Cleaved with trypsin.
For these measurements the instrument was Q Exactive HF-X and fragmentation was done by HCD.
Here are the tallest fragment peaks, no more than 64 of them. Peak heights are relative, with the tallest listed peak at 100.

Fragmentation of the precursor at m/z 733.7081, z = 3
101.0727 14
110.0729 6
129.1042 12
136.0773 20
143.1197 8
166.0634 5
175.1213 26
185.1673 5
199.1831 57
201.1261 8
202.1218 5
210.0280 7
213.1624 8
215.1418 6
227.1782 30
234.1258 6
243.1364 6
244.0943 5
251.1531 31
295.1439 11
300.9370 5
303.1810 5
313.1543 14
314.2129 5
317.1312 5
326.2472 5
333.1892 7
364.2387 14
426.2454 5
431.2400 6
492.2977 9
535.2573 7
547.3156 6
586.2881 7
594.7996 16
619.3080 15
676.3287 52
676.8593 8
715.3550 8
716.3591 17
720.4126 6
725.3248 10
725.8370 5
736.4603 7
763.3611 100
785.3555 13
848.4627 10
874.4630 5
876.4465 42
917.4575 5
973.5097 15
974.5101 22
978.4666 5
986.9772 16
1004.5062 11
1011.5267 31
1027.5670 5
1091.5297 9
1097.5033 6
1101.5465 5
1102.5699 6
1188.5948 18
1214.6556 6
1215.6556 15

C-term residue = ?
Arginine, symbol R.

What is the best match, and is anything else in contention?
LLSYKDQYPSQLSGGMQQR
Reliability: secure, 99%

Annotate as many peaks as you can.
175.1213 = y1, 303.1810 = y2, 431.2400 = y3, 619.3080 = y5, 676.3287 = y6, 763.3611 = y7, 876.4465 = y8, 1004.5062 = y9, 1091.5297 = y10, 1188.5948 = y11, 594.7996 = y11(2+), 986.9772 = y17(2+), 227.1782 = b2, 314.2129 = b3, 848.4627 = b7, 1011.5267 = b8, 586.2881 = y11-NH3(2+), 978.4666 = y17-NH3(2+), 199.1831 = a2, 201.1261 = internal LS, 244.0943 = internal DQ, 295.1439 = internal PSQ-H2O, 313.1543 = internal PSQ, 317.1312 = internal GMQ, 535.2573 = internal YKDQ, 101.0727 = Q immonium, 136.0773 = Y immonium
Further peaks fit a co-eluting peptide: LHLQPSEVIDGTR [z=2] - 251.1531 = b2, 364.2387 = b3, 492.2977 = b4, 973.5097 = y9, 1214.6556 = y11